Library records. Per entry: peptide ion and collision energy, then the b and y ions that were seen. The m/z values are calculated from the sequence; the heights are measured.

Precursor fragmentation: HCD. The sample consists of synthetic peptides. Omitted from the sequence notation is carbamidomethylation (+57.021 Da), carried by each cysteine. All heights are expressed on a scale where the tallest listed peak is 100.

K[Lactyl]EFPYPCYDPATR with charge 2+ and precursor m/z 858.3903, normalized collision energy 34
175.119 9% "y1"
276.167 1% "y2"
330.166 38% "b2"
347.204 1% "y3"
444.257 100% "y4"
477.234 37% "b3"
559.283 4% "y5"
574.287 2% "b4"
722.347 5% "y6"
737.350 1% "b5"

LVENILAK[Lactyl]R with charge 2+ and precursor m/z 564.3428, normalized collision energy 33
175.119 18% "y1"
213.160 31% "b2"
342.202 4% "b3"
375.235 10% "y2"
446.272 38% "y3"
456.245 8% "b4"
559.356 68% "y4"
569.329 4% "b5"
672.440 23% "y5"
786.483 44% "y6"
915.526 100% "y7"
1014.594 10% "y8"

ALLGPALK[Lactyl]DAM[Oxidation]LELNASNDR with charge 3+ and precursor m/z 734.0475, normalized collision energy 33
175.119 53% "y1"
185.128 50% "b2"
290.146 7% "y2"
298.213 12% "b3"
355.234 10% "b4"
404.189 11% "y3"
452.287 14% "b5"
476.279 3% "b9++"
491.221 46% "y4"
511.798 4% "b10++"
523.324 16% "b6"
562.258 47% "y5"
585.315 4% "b11++"
636.408 15% "b7"
676.301 100% "y6"
789.385 99% "y7"
836.524 7% "b8"
918.428 60% "y8"
951.551 14% "b9"
1022.588 16% "b10"
1031.512 43% "y9"
1169.623 17% "b11"
1178.547 10% "y10"
1249.584 6% "y11"
1364.611 10% "y12"
1564.727 5% "y13"

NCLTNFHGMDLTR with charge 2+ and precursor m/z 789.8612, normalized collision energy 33
175.119 27% "y1"
275.081 93% "b2"
276.167 9% "y2"
388.165 36% "b3"
389.251 47% "y3"
415.203 11% "y7++"
488.737 4% "y8++"
489.213 14% "b4"
504.278 13% "y4"
545.759 5% "y9++"
596.282 13% "y10++"
603.255 3% "b5"
635.318 10% "y5"
652.824 10% "y11++"
692.340 97% "y6"
732.840 18% "y12++"
750.324 10% "b6"
829.398 100% "y7"
887.383 6% "b7"
944.404 3% "b8"
976.467 52% "y8"
1090.510 58% "y9"
1190.472 7% "b10"
1191.557 92% "y10"
1304.642 36% "y11"
1404.604 3% "b12"

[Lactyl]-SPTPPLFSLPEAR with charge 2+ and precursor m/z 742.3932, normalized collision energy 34
175.119 9% "y1"
246.156 18% "y2"
257.113 7% "b2"
358.161 4% "b3"
375.199 1% "y3"
472.251 17% "y4"
515.290 13% "y9++"
563.816 100% "y10++"
585.336 7% "y5"
672.367 20% "y6"
819.436 32% "y7"
932.520 15% "y8"
1012.535 1% "b9"
1029.573 54% "y9"
1109.588 4% "b10"
1126.625 70% "y10"
1227.673 6% "y11"
1324.726 1% "y12"

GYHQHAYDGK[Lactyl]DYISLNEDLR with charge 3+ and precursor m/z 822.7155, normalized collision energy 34
175.119 18% "y1"
288.203 47% "y2"
347.656 3% "b6++"
358.151 8% "b3"
403.230 4% "y3"
486.210 7% "b4"
486.702 3% "b8++"
515.212 2% "b9++"
532.273 4% "y4"
615.270 9% "b10++"
623.268 11% "b5"
646.315 21% "y5"
672.784 48% "b11++"
694.306 14% "b6"
754.315 10% "b12++"
759.400 19% "y6"
846.432 100% "y7"
857.369 11% "b7"
959.516 33% "y8"
972.396 12% "b8"
1029.417 7% "b9"
1122.579 18% "y9"
1229.533 5% "b10"
1237.606 19% "y10"
1344.560 12% "b11"
1507.624 7% "b12"

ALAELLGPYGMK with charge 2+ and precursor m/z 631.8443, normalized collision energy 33
147.113 23% "y1"
185.128 60% "b2"
256.166 20% "b3"
278.153 6% "y2"
335.175 17% "y3"
383.202 2% "y7++"
385.208 20% "b4"
498.238 5% "y4"
498.292 9% "b5"
595.291 31% "y5"
652.312 100% "y6"
765.396 66% "y7"
878.480 37% "y8"
1007.523 22% "y9"
1078.560 50% "y10"

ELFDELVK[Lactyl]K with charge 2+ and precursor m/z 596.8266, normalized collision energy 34
147.113 20% "y1"
243.134 34% "b2"
347.229 100% "y2"
446.297 44% "y3"
475.763 3% "y7++"
505.229 16% "b4"
559.381 35% "y4"
688.424 37% "y5"
803.451 59% "y6"
950.519 55% "y7"
1063.603 2% "y8"

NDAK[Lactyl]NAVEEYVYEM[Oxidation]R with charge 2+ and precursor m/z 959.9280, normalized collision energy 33
175.119 41% "y1"
230.077 100% "b2"
301.114 81% "b3"
322.154 27% "y2"
451.197 23% "y3"
501.230 35% "b4"
614.260 49% "y4"
615.273 21% "b5"
686.310 30% "b6"
713.329 21% "y5"
876.392 24% "y6"
1005.435 37% "y7"
1134.477 72% "y8"
1233.546 54% "y9"
1304.583 45% "y10"
1305.596 20% "b11"
1418.626 51% "y11"
1618.742 14% "y12"

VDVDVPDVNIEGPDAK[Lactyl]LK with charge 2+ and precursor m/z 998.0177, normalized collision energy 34
147.113 75% "y1"
215.103 75% "b2"
260.197 19% "y2"
314.171 34% "b3"
429.198 100% "b4"
460.313 16% "y3"
531.350 21% "y4"
628.348 20% "y11++"
743.430 25% "y6"
800.451 61% "y7"
929.494 31% "y8"
1042.578 13% "y9"
1156.621 18% "y10"
1467.769 72% "y13"

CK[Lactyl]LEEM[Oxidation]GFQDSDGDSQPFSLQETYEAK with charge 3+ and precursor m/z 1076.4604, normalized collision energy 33
147.113 38% "y1"
218.150 21% "y2"
347.193 26% "y3"
474.238 17% "b3"
611.304 25% "y5"
656.825 30% "y11++"
868.405 38% "y7"
981.489 28% "y8"
1068.521 62% "y9"
1312.642 100% "y11"

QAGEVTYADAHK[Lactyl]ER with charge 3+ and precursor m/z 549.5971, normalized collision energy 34
175.119 27% "y1"
200.103 12% "b2"
257.124 2% "b3"
304.162 19% "y2"
321.172 41% "y4++"
356.690 43% "y5++"
386.167 2% "b4"
414.204 23% "y6++"
449.723 54% "y7++"
485.235 2% "b5"
504.278 58% "y3"
531.254 55% "y8++"
572.257 1% "b11++"
581.778 73% "y9++"
586.283 1% "b6"
631.312 23% "y10++"
641.337 66% "y4"
695.833 3% "y11++"
712.374 62% "y5"
724.344 14% "y12++"
736.836 1% "b13++"
759.863 2% "y13++"
827.401 77% "y6"
898.438 100% "y7"
1061.501 47% "y8"
1162.549 31% "y9"
1261.617 3% "y10"

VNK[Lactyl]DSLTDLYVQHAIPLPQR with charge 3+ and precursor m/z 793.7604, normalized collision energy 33
175.119 14% "y1"
214.119 18% "b2"
303.178 2% "y2"
365.193 1% "b6++"
400.230 23% "y3"
414.235 21% "b3"
466.277 7% "y8++"
513.314 1% "y4"
529.262 5% "b4"
530.307 2% "y9++"
579.841 5% "y10++"
610.367 100% "y5"
661.372 7% "y11++"
717.914 9% "y12++"
723.451 24% "y6"
729.378 3% "b6"
775.428 6% "y13++"
793.396 15% "b13++"
794.488 32% "y7"
825.952 21% "y14++"
882.494 5% "y15++"
926.010 18% "y16++"
931.547 37% "y8"
945.452 2% "b8"
983.523 18% "y17++"
1058.536 2% "b9"
1059.606 29% "y9"
1083.581 6% "y18++"
1140.603 2% "y19++"
1158.674 18% "y10"
1321.738 18% "y11"
1434.822 4% "y12"
1549.849 4% "y13"
1650.896 4% "y14"

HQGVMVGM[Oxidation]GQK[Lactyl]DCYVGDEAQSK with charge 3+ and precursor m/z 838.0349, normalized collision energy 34
147.113 36% "y1"
181.605 64% "y3++"
234.145 50% "y2"
266.125 47% "b2"
422.215 27% "b4"
433.241 33% "y4"
553.255 37% "b5"
562.283 30% "y5"
652.324 46% "b6"
709.345 33% "b7"
734.332 100% "y7"
833.400 59% "y8"
996.463 20% "y9"
1041.460 35% "b10"